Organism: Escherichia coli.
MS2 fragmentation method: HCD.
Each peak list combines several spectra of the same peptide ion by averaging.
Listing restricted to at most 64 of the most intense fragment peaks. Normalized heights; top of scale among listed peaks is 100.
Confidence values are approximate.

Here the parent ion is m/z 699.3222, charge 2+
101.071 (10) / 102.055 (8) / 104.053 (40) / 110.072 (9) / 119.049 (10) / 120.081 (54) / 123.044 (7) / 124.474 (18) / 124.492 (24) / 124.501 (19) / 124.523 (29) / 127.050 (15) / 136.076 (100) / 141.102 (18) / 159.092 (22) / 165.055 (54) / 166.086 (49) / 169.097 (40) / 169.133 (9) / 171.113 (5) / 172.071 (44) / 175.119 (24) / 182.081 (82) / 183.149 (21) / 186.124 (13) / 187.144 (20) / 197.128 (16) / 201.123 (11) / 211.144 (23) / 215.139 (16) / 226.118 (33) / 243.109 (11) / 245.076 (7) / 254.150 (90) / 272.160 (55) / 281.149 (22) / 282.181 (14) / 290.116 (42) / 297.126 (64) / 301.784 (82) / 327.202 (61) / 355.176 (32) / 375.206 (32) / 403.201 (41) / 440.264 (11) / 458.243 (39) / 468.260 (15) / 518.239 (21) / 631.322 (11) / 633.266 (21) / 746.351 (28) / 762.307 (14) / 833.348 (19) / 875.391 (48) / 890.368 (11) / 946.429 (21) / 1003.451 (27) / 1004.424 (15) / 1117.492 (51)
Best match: IPAWYDEAGNVY (confidence 99%)
Intensity explained: 34%
Bond coverage: 10 of 11
Residues whose order the peaks leave open: I1-P2
Annotated peaks:
101.071 (10) "?" / 102.055 (8) "E immonium" / 104.053 (40) "?" / 110.072 (9) "?" / 119.049 (10) "?" / 120.081 (54) "?" / 123.044 (7) "?" / 124.474 (18) "?" / 124.492 (24) "?" / 124.501 (19) "?" / 124.523 (29) "?" / 127.050 (15) "?" / 136.076 (100) "Y immonium" / 141.102 (18) "?" / 159.092 (22) "W immonium" / 165.055 (54) "?" / 166.086 (49) "?" / 169.097 (40) "?" / 169.133 (9) "?" / 171.113 (5) "?" / 172.071 (44) "?" / 175.119 (24) "?" / 182.081 (82) "y1" / 183.149 (21) "a2" / 186.124 (13) "?" / 187.144 (20) "?" / 197.128 (16) "?" / 201.123 (11) "?" / 211.144 (23) "b2" / 215.139 (16) "?" / 226.118 (33) "?" / 243.109 (11) "AGN internal" / 245.076 (7) "?" / 254.150 (90) "?" / 272.160 (55) "?" / 281.149 (22) "y2" / 282.181 (14) "b3" / 290.116 (42) "?" / 297.126 (64) "?" / 301.784 (82) "?" / 327.202 (61) "?" / 355.176 (32) "PAW internal" / 375.206 (32) "?" / 403.201 (41) "?" / 440.264 (11) "a4" / 458.243 (39) "?" / 468.260 (15) "b4" / 518.239 (21) "PAWY internal" / 631.322 (11) "b5" / 633.266 (21) "PAWYD internal" / 746.351 (28) "b6" / 762.307 (14) "PAWYDE internal" / 833.348 (19) "?" / 875.391 (48) "b7" / 890.368 (11) "?" / 946.429 (21) "b8" / 1003.451 (27) "b9" / 1004.424 (15) "?" / 1117.492 (51) "b10"